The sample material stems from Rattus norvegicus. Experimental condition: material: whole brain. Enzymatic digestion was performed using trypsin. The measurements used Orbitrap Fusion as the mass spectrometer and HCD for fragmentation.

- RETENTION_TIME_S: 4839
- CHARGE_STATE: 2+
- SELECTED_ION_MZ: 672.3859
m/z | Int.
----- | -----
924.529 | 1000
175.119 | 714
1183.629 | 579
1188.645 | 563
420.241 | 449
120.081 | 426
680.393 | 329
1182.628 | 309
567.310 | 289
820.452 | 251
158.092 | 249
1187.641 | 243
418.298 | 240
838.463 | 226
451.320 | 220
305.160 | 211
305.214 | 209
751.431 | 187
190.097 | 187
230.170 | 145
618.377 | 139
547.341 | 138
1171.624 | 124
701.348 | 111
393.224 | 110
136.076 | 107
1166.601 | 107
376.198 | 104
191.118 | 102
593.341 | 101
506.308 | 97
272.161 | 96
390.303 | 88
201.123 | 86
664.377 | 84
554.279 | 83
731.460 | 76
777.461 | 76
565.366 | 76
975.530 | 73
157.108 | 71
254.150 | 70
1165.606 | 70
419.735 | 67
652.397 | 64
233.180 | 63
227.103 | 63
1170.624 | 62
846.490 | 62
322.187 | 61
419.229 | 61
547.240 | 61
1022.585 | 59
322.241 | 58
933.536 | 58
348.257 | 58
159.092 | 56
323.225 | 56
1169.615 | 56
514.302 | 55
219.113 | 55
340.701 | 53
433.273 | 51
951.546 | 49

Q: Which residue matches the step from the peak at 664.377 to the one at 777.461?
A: The gap is 113.084, which matches leucine or isoleucine (L/I), residue mass 113.084.

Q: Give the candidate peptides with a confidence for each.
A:
1. [TMTpro]-DFLASLAFR, secure, 99%

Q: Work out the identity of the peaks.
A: 120.081 = imm. F, 157.108 = y1-18, 158.092 = y1-17, 175.119 = y1, 191.118 = int. AF-28, 201.123 = int. SL, 219.113 = int. AF, 254.150 = int. LAS-18, 272.161 = int. LAS, 305.160 = y2-17, 305.214 = tag ion, 322.187 = y2, 376.198 = y3-17, 393.224 = y3, 419.229 = int. FLAS, 420.241 = b1, 506.308 = y4, 567.310 = b2, 593.341 = y5, 652.397 = a3, 664.377 = y6, 680.393 = b3, 751.431 = b4, 777.461 = y7, 820.452 = b5-18, 838.463 = b5, 924.529 = y8, 933.536 = b6-18, 951.546 = b6, 1022.585 = b7

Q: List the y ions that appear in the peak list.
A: y1, y2, y3, y4, y5, y6, y7 and y8.

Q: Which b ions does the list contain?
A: b1, b2, b3, b4, b5, b6 and b7.

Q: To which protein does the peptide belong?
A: Tyrosine 3-monooxygenase (Th, P04177), residues 299 to 307.